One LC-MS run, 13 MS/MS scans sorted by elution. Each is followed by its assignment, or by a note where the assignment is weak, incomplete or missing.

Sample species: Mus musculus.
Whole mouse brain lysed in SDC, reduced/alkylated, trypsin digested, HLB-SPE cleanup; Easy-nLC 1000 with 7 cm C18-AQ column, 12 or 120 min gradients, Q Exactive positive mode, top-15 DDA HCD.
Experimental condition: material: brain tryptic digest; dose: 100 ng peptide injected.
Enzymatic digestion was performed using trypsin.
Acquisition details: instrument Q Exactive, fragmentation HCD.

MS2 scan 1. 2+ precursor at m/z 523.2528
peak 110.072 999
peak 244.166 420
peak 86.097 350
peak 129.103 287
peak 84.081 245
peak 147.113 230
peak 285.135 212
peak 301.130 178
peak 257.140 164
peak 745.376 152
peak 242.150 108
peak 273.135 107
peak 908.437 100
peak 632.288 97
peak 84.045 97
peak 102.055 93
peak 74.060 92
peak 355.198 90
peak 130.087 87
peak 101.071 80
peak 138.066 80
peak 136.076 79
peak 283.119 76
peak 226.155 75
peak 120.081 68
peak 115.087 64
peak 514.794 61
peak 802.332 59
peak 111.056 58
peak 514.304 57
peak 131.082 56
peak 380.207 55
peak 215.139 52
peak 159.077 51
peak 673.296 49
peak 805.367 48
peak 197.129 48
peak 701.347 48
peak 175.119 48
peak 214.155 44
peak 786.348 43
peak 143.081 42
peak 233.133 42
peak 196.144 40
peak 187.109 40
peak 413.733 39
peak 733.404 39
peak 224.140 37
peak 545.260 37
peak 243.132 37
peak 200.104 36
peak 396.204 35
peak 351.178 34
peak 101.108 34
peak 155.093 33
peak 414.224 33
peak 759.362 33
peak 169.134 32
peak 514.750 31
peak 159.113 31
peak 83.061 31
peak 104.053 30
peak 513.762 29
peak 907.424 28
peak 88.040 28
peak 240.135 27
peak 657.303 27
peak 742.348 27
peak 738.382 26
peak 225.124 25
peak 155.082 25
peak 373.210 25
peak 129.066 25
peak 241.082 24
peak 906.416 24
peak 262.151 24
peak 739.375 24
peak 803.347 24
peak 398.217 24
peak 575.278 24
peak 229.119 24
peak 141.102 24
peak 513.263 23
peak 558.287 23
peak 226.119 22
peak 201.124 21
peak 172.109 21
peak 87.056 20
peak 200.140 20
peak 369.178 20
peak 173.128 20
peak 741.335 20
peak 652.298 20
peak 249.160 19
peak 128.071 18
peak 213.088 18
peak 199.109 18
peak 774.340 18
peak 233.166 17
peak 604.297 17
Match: unassigned
Precursor neutral mass: 1044.491 Da

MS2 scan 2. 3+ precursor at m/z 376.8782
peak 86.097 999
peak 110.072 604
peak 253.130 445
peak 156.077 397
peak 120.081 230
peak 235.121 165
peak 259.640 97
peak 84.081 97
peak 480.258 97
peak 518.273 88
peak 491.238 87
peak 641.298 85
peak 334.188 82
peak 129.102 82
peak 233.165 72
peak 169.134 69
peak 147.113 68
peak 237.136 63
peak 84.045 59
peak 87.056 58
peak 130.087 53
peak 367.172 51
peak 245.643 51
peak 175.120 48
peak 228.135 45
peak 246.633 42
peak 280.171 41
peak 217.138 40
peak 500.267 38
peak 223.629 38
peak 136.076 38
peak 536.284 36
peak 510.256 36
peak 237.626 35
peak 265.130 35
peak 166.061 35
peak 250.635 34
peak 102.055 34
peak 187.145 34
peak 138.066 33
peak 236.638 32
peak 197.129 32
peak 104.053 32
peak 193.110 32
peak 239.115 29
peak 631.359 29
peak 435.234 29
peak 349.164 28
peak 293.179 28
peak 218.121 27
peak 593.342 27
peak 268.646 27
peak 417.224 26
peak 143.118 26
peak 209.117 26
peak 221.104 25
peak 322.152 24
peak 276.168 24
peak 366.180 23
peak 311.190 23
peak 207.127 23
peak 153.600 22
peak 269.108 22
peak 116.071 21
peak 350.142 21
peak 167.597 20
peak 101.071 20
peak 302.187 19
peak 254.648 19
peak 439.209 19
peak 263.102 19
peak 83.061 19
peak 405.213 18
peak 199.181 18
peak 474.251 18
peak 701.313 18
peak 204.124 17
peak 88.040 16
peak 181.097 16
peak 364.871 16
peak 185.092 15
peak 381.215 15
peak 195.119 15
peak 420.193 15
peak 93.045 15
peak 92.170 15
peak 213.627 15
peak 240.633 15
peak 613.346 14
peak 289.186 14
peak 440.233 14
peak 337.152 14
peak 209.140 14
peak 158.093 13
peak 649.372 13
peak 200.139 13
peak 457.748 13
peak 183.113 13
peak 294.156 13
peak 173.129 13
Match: no confident match
Precursor neutral mass: 1127.613 Da

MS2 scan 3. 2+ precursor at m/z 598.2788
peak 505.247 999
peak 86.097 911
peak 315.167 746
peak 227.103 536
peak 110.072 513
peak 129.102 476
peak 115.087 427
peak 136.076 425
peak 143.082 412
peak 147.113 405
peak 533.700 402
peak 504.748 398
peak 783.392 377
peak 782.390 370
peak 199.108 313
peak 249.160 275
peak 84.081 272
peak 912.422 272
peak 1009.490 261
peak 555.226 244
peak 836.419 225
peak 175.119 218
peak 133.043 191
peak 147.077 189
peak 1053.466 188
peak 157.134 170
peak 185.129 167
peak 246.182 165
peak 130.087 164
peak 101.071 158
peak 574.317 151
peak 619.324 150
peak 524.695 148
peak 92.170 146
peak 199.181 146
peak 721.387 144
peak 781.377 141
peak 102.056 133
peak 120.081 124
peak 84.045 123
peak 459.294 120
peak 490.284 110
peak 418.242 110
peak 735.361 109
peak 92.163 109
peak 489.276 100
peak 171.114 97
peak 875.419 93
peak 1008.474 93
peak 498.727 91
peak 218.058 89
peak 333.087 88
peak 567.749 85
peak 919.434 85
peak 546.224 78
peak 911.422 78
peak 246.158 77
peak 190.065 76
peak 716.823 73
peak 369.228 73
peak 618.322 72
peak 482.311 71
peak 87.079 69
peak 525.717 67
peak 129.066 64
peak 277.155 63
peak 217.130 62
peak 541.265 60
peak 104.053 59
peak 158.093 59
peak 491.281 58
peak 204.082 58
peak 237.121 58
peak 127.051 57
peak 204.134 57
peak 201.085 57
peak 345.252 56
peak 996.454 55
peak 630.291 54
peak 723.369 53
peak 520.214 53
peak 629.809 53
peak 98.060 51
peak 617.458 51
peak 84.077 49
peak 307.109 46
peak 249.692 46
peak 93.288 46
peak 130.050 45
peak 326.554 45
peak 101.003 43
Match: AAGC(cam)DFN(deam)NVVK (very likely, 95%)
Modifications: carbamidomethylation on C4 and deamidation on N7
Elemental formula: C50H78N14O18S
Mass error: +7.6 ppm
Matched intensity: 23%
Bond coverage: 9 of 10
Precursor neutral mass: 1194.543 Da
Ions assigned: 147.113 is y1 +K | 246.182 is y2 +V | 345.252 is y3 +V | 459.294 is y4 +N | 574.317 is y5 +N(deam) | 721.387 is y6 +F | 836.419 is y7 +D | 996.454 is y8 +C(cam) | 498.727 is y8++ | 1053.466 is y9 +G | 143.082 is b2 +AA | 129.102 is y1-H2O | 130.087 is y1-NH3 | 115.087 is a2 | 84.081 is K-NH3 immonium | 120.081 is F immonium | 133.043 is C(cam) immonium

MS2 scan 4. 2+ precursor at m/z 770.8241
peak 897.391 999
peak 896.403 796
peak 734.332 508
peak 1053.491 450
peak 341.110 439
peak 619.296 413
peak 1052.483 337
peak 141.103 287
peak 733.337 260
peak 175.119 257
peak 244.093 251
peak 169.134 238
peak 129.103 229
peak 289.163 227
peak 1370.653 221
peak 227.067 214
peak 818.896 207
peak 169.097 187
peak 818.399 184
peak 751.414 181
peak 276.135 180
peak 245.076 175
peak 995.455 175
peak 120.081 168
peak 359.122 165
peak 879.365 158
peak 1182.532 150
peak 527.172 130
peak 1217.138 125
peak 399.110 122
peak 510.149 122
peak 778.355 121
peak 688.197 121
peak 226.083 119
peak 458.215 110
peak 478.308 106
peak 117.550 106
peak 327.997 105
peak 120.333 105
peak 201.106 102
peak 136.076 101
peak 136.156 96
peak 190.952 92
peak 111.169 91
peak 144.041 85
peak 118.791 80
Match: EDNEGVYN(deam)GSWGGR (near certain, 98%)
Modifications: deamidation on N8
Elemental formula: C64H89N19O26
Mass error: +7.2 ppm
Matched intensity: 48%
Bond coverage: 8 of 13
Precursor neutral mass: 1539.634 Da
Ions assigned: 175.119 is y1 +R | 289.163 is y3 +GG | 619.296 is y6 +GSW | 734.332 is y7 +N(deam) | 897.391 is y8 +Y | 1053.491 is y10 +GV | 1182.532 is y11 +E | 245.076 is b2 +ED | 359.122 is b3 +N | 458.215 is y4-NH3 | 879.365 is y8-H2O | 227.067 is b2-H2O | 341.110 is b3-H2O | 527.172 is b5-H2O | 226.083 is internal-NE-H2O | 244.093 is internal-NE | 136.076 is Y immonium

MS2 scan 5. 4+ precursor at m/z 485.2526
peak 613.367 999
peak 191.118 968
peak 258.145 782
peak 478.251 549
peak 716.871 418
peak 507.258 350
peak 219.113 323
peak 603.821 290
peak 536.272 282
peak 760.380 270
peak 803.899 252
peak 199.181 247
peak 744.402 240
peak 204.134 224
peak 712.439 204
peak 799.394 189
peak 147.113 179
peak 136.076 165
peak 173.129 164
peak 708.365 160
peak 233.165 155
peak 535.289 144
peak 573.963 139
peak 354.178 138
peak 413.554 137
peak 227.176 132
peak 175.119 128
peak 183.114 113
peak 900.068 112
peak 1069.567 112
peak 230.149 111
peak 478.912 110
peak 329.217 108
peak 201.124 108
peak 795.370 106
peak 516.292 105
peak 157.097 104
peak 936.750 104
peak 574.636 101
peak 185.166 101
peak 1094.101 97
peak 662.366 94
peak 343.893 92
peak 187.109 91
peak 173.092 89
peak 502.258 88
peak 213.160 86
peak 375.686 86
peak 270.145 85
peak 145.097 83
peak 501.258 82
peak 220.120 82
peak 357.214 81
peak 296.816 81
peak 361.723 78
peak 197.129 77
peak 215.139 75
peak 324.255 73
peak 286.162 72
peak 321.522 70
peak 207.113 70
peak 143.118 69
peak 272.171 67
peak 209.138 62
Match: AFLSSPEHVNRPINGN(deam)GK (toss-up, 55%); else AFLSSPEHVNRPIN(deam)GNGK (long shot, 30%); else AFLSSPEHVN(deam)RPINGNGK (long shot, 10%)
Precursor neutral mass: 1936.981 Da
Ions assigned for the leading candidate: 147.113 is y1 +K | 204.134 is y2 +G | 286.162 is y8+++ | 1069.567 is y10 +VN | 535.289 is y10++ | 603.821 is y11++ +H | 716.871 is y13++ +PE | 478.251 is y13+++ | 760.380 is y14++ +S | 507.258 is y14+++ | 803.899 is y15++ +S | 536.272 is y15+++ | 573.963 is y16+++ +L | 219.113 is b2 +AF | 413.554 is b11+++ | 187.109 is y2-NH3 | 708.365 is y13-NH3++ | 191.118 is a2 | 173.129 is internal-LS-CO | 183.114 is internal-LS-H2O | 201.124 is internal-LS

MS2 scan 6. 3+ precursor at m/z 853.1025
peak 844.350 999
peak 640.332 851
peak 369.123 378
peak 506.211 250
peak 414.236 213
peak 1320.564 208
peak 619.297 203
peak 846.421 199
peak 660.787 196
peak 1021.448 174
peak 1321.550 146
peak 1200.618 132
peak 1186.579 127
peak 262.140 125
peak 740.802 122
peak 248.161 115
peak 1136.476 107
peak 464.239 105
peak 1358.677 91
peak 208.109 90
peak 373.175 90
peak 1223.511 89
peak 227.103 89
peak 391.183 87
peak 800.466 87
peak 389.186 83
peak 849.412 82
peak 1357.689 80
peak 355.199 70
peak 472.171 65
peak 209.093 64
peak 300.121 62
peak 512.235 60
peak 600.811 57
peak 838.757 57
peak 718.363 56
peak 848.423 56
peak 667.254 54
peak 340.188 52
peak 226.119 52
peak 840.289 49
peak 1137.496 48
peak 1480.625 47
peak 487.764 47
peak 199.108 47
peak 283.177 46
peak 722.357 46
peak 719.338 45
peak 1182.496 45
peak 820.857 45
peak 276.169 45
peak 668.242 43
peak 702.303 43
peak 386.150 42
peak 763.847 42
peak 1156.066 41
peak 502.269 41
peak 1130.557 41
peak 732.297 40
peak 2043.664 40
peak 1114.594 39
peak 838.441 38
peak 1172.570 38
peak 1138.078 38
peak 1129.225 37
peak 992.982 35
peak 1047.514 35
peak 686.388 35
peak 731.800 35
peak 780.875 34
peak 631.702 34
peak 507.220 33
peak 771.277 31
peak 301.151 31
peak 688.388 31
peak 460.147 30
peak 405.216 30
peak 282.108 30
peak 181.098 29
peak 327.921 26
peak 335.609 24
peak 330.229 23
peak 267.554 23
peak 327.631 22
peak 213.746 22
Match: (cam)-KPYQLIAQDNEPEKPVADSETK (long shot, 25%); else K(cam)PYQLIAQDNEPEKPVADSETK (long shot, 10%)
Precursor neutral mass: 2556.286 Da
Ions assigned for the leading candidate: 248.161 is y2 +TK | 464.239 is y4 +SE | 846.421 is y8 | 487.764 is y9++ +K | 1200.618 is y11 +PE | 600.811 is y11++ | 722.357 is y13++ +NE | 1138.078 is y20++ | 1186.579 is y21++ +P | 283.177 is b2 +(cam)-KP | 800.466 is b6 | 1114.594 is b9 +AQD | 1357.689 is b11 +NE | 1047.514 is b18++

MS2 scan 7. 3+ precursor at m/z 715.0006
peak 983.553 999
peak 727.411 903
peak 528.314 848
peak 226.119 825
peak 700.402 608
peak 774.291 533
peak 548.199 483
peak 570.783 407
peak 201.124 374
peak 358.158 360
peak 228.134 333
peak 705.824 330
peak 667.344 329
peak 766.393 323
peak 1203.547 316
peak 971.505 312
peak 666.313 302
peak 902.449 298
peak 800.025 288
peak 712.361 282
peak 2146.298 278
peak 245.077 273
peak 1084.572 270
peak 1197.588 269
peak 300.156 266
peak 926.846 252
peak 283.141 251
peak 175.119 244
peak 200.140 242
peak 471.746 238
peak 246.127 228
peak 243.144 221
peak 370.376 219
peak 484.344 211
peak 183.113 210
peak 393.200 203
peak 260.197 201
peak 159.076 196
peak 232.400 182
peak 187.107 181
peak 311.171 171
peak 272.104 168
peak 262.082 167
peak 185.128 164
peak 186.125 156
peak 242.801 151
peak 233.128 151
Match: C(cam)LNC(cam)PEPQC(cam)PSVATPGQVK via the M+1 peak (very likely, 85%)
Modifications: carbamidomethylation on C1, carbamidomethylation on C4 and carbamidomethylation on C9
Elemental formula: C88H144N26O30S3
Matched intensity: 26%
Bond coverage: 5 of 18
Precursor neutral mass: 2141.980 Da (M+1 peak)
Ions assigned: 528.314 is y5 | 700.402 is y7 +AT | 983.553 is y10 +PSV | 548.199 is b4 | 774.291 is b6 +PE | 246.127 is a2 | 283.141 is internal-PGQ

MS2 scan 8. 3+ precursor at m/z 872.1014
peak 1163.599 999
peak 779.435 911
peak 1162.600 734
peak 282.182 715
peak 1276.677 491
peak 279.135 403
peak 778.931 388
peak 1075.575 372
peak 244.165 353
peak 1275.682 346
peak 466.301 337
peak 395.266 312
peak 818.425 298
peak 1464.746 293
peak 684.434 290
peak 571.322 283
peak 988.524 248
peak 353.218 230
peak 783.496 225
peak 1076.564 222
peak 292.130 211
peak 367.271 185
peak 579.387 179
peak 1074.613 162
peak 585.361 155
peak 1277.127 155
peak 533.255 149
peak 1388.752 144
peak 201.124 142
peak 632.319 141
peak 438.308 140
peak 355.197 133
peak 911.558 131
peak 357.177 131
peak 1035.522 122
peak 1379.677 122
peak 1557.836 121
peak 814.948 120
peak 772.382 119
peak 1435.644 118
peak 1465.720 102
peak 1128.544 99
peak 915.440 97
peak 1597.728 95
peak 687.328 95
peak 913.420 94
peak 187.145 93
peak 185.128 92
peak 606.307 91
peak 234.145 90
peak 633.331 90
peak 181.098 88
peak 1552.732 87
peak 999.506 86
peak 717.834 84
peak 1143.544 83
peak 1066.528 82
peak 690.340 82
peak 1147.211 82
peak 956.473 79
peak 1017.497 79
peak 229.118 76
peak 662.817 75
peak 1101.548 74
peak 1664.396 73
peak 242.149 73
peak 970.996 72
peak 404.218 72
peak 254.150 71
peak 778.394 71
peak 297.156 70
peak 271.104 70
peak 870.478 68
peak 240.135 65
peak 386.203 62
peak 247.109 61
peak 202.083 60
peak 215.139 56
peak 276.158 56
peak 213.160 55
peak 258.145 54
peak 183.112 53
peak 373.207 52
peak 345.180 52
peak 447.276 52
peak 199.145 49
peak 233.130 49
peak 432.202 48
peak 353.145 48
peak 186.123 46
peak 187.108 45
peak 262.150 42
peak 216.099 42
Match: KGM(ox)DYLFSQHDLSFLDDVIPEK via the M+1 peak (toss-up, 40%); else KGMDYLFSQH(ox)DLSFLDDVIPEK via the M+1 peak (long shot, 15%)
Precursor neutral mass: 2613.282 Da (M+1 peak)
Ions assigned for the leading candidate: 276.158 is y2 +EK | 373.207 is y3 +P | 187.108 is y3++ | 585.361 is y5 +VI | 1075.575 is y9 | 1162.600 is y10 +S | 1275.682 is y11 +L | 186.123 is b2 +KG | 258.145 is y2-H2O | 355.197 is y3-H2O | 1163.599 is y10 iso1 | 1276.677 is y11 iso1

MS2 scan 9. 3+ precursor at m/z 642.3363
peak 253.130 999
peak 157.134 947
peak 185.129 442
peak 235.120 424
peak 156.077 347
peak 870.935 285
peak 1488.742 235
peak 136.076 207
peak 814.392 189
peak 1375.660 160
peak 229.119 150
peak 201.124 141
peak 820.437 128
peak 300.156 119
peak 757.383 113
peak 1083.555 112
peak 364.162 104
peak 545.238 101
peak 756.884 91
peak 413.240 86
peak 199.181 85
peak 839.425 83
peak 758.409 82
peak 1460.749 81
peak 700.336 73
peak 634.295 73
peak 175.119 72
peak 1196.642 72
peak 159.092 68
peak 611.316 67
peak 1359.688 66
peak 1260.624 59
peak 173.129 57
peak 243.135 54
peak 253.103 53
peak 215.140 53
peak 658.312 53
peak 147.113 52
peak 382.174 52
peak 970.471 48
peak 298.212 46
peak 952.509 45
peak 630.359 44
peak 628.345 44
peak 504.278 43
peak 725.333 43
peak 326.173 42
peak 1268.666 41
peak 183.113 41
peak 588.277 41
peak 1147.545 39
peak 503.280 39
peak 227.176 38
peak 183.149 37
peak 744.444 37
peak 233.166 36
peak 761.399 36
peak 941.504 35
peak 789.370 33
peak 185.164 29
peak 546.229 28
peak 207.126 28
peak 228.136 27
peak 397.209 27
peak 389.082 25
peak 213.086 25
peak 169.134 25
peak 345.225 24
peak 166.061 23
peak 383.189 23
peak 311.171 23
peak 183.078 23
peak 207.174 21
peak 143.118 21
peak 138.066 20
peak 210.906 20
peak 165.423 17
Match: AILDIERPDLMIYEPH (near certain, 99%)
Modifications: none
Elemental formula: C87H137N21O26S
Mass error: +5.5 ppm
Matched intensity: 67%
Bond coverage: 10 of 15
Precursor neutral mass: 1923.987 Da
Ions assigned: 156.077 is y1 +H | 253.130 is y2 +P | 382.174 is y3 +E | 545.238 is y4 +Y | 658.312 is y5 +I | 789.370 is y6 +M | 700.336 is y11++ | 756.884 is y12++ +I | 814.392 is y13++ +D | 870.935 is y14++ +L | 185.129 is b2 +AI | 298.212 is b3 +L | 413.240 is b4 +D | 138.066 is y1-H2O | 235.120 is y2-H2O | 364.162 is y3-H2O | 503.280 is b9-H2O++ | 157.134 is a2 | 199.181 is internal-IL-CO | 201.124 is internal-LD-CO | 213.086 is internal-PD | 215.140 is internal-IE-CO | 227.176 is internal-IL | 229.119 is internal-LD | 243.135 is internal-IE | 326.173 is internal-PDL | 136.076 is Y immonium | 757.383 is y12++ iso1

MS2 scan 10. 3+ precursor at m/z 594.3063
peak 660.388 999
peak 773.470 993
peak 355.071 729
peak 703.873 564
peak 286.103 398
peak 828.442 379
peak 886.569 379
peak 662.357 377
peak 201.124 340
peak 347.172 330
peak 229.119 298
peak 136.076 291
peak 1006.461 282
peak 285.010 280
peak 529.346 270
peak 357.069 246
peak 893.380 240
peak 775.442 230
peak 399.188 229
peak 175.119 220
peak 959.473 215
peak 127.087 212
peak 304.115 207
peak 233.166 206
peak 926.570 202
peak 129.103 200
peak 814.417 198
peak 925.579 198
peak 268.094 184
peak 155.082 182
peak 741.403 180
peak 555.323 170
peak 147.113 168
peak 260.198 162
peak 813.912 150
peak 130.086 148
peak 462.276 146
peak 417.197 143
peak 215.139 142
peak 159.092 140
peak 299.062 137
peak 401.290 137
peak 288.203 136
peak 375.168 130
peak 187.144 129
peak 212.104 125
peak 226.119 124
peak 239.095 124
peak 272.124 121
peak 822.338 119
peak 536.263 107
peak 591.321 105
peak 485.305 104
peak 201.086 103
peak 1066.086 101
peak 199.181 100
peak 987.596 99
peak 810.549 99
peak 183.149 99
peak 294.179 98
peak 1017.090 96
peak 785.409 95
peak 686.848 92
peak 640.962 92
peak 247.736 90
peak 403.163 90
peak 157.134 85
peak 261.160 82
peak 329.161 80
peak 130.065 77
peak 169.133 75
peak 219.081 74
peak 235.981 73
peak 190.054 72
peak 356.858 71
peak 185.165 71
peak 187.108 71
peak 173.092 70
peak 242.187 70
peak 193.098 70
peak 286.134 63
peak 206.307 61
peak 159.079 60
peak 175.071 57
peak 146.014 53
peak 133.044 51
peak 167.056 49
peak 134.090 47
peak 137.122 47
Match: GPGYPQAEALLAEAMLK with a sodium ion in place of a proton (+21.982 Da); the site is not settled (very likely, 90%)
Precursor neutral mass: 1779.897 Da
Ions assigned: 147.113 is y1 +K | 260.198 is y2 +L | 462.276 is y4 +AM | 591.321 is y5 +E | 662.357 is y6 +A | 775.442 is y7 +L | 703.873 is y13++ | 785.409 is y14++ +Y | 813.912 is y15++ +G | 155.082 is b2 +GP | 212.104 is b3 +G | 375.168 is b4 +Y | 822.338 is b8 | 893.380 is b9 +A | 1006.461 is b10 +L | 129.103 is y1-H2O | 130.086 is y1-NH3 | 242.187 is y2-H2O | 127.087 is a2 | 347.172 is a4 | 272.124 is internal-AEA | 403.163 is internal-AEAM | 136.076 is Y immonium | 814.417 is y15++ iso1

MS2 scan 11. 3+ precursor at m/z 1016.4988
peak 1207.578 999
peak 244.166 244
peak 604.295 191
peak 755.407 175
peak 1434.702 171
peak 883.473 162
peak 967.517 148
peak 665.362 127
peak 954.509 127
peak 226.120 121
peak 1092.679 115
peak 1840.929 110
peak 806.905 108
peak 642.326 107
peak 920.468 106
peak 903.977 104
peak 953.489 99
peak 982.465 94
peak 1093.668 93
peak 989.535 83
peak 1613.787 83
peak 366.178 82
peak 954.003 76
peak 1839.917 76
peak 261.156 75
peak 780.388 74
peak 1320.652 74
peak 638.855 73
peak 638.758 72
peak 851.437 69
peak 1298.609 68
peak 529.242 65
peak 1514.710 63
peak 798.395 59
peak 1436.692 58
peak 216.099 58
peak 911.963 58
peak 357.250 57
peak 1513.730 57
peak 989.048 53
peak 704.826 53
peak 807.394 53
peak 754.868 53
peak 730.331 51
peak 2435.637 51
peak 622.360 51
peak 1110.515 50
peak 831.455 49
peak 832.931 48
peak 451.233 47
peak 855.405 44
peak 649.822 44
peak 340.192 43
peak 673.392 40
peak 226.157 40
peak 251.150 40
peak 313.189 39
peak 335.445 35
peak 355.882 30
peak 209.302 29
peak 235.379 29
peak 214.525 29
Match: HLDYLIQATNETNVNIPQMADTLFER via the M+1 peak (toss-up, 55%); else HLDYLIQATNETN(deam)VNIPQMADTLFER (long shot, 30%)
Precursor neutral mass: 3046.475 Da (M+1 peak)
Ions assigned for the leading candidate: 451.233 is y3 +FER | 226.120 is y3++ | 665.362 is y5 +TL | 780.388 is y6 +D | 851.437 is y7 +A | 982.465 is y8 +M | 1110.515 is y9 +Q | 1207.578 is y10 +P | 604.295 is y10++ | 1320.652 is y11 +I | 1434.702 is y12 +N | 251.150 is b2 +HL | 366.178 is b3 +D | 529.242 is b4 +Y | 642.326 is b5 +L | 755.407 is b6 +I | 883.473 is b7 +Q | 954.509 is b8 +A | 649.822 is b11++ +TNE | 1513.730 is b13 +TN | 806.905 is b14++ +V | 1839.917 is b16 +NI | 920.468 is b16++ | 1436.692 is b25++ | 798.395 is b14-NH3++ | 855.405 is b15-NH3++ | 911.963 is b16-NH3++ | 216.099 is internal-TN | 313.189 is internal-IQA | 1840.929 is b16 iso1

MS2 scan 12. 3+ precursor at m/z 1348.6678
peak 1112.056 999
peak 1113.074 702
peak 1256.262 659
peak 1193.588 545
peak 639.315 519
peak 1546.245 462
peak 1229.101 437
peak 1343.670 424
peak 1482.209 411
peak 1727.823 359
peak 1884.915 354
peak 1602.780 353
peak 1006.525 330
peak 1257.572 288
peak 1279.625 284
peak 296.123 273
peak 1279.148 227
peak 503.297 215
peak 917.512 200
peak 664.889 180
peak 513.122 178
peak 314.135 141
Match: LYPSESYLQN(deam)YEVAYPDC(cam)SPVHLISEASLVDLNTR (likely, 70%)
Precursor neutral mass: 4042.982 Da
Ions assigned: 503.297 is y4 | 917.512 is y8 | 1112.056 is y20++ | 1193.588 is y21++ +Y | 1229.101 is y22++ +A | 1482.209 is y26++ | 1546.245 is y27++ +Q | 1602.780 is y28++ +L | 1727.823 is y30++ +SY | 1884.915 is b33++ | 296.123 is internal-PSE-H2O | 314.135 is internal-PSE

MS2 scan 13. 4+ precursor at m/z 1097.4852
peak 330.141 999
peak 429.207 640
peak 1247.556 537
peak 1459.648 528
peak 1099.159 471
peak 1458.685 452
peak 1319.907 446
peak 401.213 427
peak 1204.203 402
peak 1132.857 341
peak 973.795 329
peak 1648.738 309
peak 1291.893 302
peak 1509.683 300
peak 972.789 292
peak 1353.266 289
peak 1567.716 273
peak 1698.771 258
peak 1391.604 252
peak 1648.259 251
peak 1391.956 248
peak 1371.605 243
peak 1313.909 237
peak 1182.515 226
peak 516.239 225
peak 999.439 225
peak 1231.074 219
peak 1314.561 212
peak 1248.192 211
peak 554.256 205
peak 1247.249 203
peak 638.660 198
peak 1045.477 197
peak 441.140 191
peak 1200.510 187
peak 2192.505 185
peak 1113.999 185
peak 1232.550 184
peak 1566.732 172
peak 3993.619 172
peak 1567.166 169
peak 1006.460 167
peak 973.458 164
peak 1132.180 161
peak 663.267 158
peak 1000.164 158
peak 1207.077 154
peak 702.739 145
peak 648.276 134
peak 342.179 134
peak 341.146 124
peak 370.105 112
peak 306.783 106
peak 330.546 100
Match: SQNVSMESEVYDTPEN(deam)IVHGSGSQLFDHVAEC(cam)LGDFMEK (toss-up, 45%); else SQNVSMESEVYDTPENIVHGSGSQLFDHVAEC(cam)LGDFMEK via the M+1 peak (long shot, 15%)
Precursor neutral mass: 4385.912 Da
Ions assigned for the leading candidate: 554.256 is y4 | 999.439 is y8 | 1113.999 is y20++ | 1182.515 is y21++ +H | 1509.683 is y27++ | 1567.166 is y28++ +D | 1648.738 is y29++ +Y | 1247.556 is y33+++ | 1353.266 is y36+++ +VSM | 330.141 is b3 +SQN | 429.207 is b4 +V | 516.239 is b5 +S | 401.213 is a4 | 342.179 is internal-QNV